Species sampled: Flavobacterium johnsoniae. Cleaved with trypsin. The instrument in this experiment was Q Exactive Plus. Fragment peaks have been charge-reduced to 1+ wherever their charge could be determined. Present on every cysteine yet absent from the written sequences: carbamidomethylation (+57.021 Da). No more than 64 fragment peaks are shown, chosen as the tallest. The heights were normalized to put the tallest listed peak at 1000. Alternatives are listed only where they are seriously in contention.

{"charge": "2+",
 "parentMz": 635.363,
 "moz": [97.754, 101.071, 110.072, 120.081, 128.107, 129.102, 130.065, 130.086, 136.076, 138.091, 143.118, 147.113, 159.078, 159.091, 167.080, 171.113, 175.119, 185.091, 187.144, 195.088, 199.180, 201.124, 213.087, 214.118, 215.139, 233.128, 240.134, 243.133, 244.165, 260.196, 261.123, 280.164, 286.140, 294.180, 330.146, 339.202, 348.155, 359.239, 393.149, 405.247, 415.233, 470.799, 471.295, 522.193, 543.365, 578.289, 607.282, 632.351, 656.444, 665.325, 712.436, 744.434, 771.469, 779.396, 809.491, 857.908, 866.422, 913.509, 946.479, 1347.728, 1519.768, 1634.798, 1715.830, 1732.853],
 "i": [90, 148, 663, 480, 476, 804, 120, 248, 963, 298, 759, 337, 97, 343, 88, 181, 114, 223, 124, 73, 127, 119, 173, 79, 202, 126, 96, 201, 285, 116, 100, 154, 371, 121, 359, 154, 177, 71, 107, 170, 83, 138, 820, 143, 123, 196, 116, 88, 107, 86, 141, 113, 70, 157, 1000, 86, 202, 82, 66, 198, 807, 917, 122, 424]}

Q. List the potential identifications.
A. YPSIPAAVPNLK [near certain]

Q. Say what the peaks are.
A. 809.49 is y8, 136.08 is Y immonium, 471.30 is y4, 129.10 is y1-H2O, 330.15 is b3-H2O, 147.11 is y1, 130.09 is y1-NH3, 348.16 is b3, 405.25 is y8(2+), 339.20 is internal-PAAV, 712.44 is y7, 233.13 is a2, 260.20 is y2, 261.12 is b2, 240.13 is internal-PAA

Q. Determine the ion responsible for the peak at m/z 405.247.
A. The peak at m/z 405.247 is y8(2+): the last 8 residues (PAAVPNLK), charge 2+.

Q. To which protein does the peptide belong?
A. Uncharacterized lipoprotein YddW, UPF0748 family (SAMN05444388_106142, A0A1M5Q0T9), residues 396 to 407.

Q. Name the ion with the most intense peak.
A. m/z 809.491 represents y8, namely the last 8 residues (PAAVPNLK), charge 1+.